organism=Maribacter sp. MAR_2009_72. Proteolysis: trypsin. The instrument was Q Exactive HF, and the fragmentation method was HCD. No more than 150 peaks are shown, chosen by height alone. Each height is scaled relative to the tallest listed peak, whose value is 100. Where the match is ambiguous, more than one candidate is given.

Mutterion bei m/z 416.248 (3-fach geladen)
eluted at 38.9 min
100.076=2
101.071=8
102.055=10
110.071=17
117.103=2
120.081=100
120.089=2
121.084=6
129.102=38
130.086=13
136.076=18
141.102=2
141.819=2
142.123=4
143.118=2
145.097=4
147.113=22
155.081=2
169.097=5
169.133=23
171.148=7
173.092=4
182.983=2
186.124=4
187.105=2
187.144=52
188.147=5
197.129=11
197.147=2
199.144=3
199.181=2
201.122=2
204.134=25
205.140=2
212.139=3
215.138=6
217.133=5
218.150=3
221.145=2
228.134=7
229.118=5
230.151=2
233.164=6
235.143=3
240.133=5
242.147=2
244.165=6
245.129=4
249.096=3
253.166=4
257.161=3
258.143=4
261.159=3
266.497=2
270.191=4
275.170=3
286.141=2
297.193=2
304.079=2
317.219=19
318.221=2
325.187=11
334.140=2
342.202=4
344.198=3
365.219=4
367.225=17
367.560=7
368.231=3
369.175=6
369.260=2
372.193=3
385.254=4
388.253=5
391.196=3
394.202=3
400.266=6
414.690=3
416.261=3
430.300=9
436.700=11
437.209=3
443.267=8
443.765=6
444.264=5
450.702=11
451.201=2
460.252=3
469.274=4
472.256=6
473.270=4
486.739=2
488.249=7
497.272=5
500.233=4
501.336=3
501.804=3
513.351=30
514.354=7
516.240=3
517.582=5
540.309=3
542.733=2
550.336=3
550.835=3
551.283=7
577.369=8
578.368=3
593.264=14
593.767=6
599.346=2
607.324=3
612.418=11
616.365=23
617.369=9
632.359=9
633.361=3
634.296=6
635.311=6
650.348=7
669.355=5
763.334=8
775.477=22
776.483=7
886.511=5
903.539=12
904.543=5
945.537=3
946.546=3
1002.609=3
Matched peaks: y1+ at 147.113; y2+ at 244.165; y3+ at 400.266; y4+ at 513.351; y5+ at 612.418; y6+ at 775.477; y7+ at 903.539; y8+ at 1002.609; y8++ at 501.804; y9++ at 550.336; y9+++ at 367.225; b2+ at 245.129; b3+ at 344.198; b4+ at 472.256; b5+ at 635.311; y1-H2O+ at 129.102; y1-NH3+ at 130.086; y7-NH3+ at 886.511; a2+ at 217.133; a4+ at 444.264; a5+ at 607.324; int PVQ at 325.187; int VIR at 369.260; int VQY at 391.196; int PVQY at 488.249; Q immonium at 101.071; F immonium at 120.081; Y immonium at 136.076; F immonium 13C at 121.084; y9+++ 13C at 367.560; y4+ 13C at 514.354; y9++ 13C at 550.835; y6+ 13C at 776.483; y7+ 13C at 904.543
First choice: FPVQYVIRPK
P(correct): 99%
Modifications: none
Monoisotopic mass: 1245.7234 Da
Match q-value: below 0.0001
Observed mass: 1245.722 Da